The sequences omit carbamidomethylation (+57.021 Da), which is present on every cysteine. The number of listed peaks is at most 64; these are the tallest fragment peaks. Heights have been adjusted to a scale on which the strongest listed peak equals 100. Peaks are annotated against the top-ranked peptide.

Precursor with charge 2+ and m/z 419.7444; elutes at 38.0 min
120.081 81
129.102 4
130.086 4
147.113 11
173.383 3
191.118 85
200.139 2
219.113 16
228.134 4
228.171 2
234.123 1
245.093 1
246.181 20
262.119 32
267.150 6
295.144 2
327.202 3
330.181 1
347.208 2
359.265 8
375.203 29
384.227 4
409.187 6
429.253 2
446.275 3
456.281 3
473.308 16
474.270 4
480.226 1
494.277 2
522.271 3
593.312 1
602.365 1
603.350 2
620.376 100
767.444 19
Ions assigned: 620.376 [y5], 191.118 [a2], 120.081 [Imm-F], 262.119 [int FN], 375.203 [int FNI], 246.181 [y2], 767.444 [y6], 219.113 [b2], 473.308 [y4], 147.113 [y1], 359.265 [y3], 409.187 [int FFN], 267.150 [int FF-28], 130.086 [y1-17], 384.227 [y6^2], 228.134 [int NI], 474.270 [int FNIV], 129.102 [y1-18], 456.281 [y4-17], 522.271 [int FFNI], 327.202 [int NIV], 200.139 [int NI-28], 295.144 [int FF], 603.350 [y5-17], 228.171 [y2-18], 234.123 [int FN-28], 593.312 [b5], 480.226 [b4]
Peptide matches: {"AFFNIVK": "99%"}
Modified residues: none
Precursor mass error: -0.7 ppm
Explained intensity: 97%
Cleavages seen: 6 of 6
Taxon: Ferrimicrobium acidiphilum
Measured neutral mass: 837.474 Da
Cleavage: one end was not made by the enzyme
Residues the ladder does not order: none

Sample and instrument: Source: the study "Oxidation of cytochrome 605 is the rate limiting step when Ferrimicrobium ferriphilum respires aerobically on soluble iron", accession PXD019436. Sample organism: Ferrimicrobium acidiphilum DSM 19497. The sample: strain: DSM 19497; material: cells. The digest was prepared with trypsin. How were the spectra acquired? On Orbitrap Fusion, using HCD.